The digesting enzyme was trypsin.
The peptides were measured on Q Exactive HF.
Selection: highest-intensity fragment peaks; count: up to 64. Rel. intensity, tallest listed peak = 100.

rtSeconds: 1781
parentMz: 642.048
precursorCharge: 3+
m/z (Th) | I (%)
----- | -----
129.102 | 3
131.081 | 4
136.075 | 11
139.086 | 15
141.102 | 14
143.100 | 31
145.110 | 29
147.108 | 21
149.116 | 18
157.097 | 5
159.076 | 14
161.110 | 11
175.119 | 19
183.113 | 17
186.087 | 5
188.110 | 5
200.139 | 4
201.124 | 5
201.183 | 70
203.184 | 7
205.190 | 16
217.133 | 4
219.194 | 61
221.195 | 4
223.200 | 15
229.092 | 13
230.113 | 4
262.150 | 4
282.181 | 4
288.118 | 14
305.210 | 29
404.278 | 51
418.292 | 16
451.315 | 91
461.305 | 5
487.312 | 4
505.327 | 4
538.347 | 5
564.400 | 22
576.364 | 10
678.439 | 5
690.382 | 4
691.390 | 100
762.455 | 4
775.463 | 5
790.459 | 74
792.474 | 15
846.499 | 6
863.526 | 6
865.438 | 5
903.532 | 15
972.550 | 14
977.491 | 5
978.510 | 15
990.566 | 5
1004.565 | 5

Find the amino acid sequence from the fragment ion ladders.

Precursor at m/z 642.048 and 3+, hence neutral mass 1923.122 Da.

From the C-terminus, the y series, with water plus one proton (19.018) as its origin:
y1 451.315: +432.297 = K(+304.21)
y2 564.400: +113.085 = L/I
y3 678.439: +114.039 = N
y4 792.474: +114.035 = N
y5 863.526: +71.052 = A
Beyond the last y ion, up to the whole peptide (MH+): 1060.60 = a gap of unknown composition

b ladder from the N-terminus, baseline proton = 1.007:
b1 404.278: +403.271 = V with the terminal +304.21
b2 505.327: +101.049 = T
b3 576.364: +71.037 = A
b4 691.390: +115.026 = D
b5 790.459: +99.069 = V
b6 903.532: +113.073 = L/I
b7 990.566: +87.034 = S

The complement of y 863.526 lies 71.04 from b 990.566: A

(itraq8)-VTADVISAANNLK(itraq8) matches; calculated mass 1923.125 Da. These steps cannot tell L from I.

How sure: very strong
Ion assignments:
131.081	internal SA-CO
159.076	internal SA
183.113	internal IS-H2O
186.087	internal AN
201.124	internal IS
229.092	internal NN
230.113	internal SAA
288.118	internal TAD
305.210	whole tag
404.278	b1+
451.315	y1+
487.312	b2-H2O+
505.327	b2+
564.400	y2+
576.364	b3+
678.439	y3+
691.390	b4+
775.463	y4-NH3+
790.459	b5+
792.474	y4+
846.499	y5-NH3+
863.526	y5+
903.532	b6+
972.550	b7-H2O+
990.566	b7+
1004.565	y7-NH3+